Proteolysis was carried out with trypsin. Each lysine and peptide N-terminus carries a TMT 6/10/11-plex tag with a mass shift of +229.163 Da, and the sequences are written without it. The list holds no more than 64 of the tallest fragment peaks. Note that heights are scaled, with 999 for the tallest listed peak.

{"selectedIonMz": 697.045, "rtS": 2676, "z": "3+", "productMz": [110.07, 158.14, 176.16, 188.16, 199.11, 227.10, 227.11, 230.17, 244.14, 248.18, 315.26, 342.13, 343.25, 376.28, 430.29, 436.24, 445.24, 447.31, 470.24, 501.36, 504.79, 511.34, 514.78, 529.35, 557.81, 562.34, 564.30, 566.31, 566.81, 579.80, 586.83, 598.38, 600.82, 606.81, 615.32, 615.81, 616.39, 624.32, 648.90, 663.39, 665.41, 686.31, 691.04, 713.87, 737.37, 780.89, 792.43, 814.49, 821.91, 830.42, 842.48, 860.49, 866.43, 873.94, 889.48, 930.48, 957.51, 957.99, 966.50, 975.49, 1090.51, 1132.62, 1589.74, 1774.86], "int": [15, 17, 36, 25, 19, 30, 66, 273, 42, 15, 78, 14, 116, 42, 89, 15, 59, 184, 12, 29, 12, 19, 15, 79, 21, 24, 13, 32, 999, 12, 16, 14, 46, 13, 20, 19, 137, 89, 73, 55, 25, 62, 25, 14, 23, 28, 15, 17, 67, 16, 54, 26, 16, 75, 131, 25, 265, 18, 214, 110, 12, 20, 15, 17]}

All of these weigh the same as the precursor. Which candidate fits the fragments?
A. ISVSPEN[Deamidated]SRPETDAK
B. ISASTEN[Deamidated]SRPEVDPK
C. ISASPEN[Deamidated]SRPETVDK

(A)

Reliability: 99%
Labelled peaks:
199.11 → internal PE-CO
227.10 → internal PE
230.17 → whole tag
244.14 → internal SR
315.26 → a1
342.13 → internal PEN[Deamidated]
343.25 → b1
376.28 → y1
430.29 → b2
436.24 → y6-H2O^2
445.24 → y6^2
447.31 → y2
470.24 → internal SRPE
501.36 → a3
511.34 → b3-H2O
514.78 → y7-NH3^2
529.35 → b3
557.81 → y8-H2O^2
562.34 → y3
566.81 → y8^2
598.38 → b4-H2O
600.82 → b9^2
615.32 → y9-H2O^2
615.81 → y9-NH3^2
616.39 → b4
624.32 → y9^2
663.39 → y4
691.04 → precursor-H2O^3
713.87 → b11^2
737.37 → y11^2
780.89 → y12^2
792.43 → y5
814.49 → a6
821.91 → b13^2
830.42 → y13^2
842.48 → b6
873.94 → y14^2
889.48 → y6
957.51 → b7
1132.62 → y8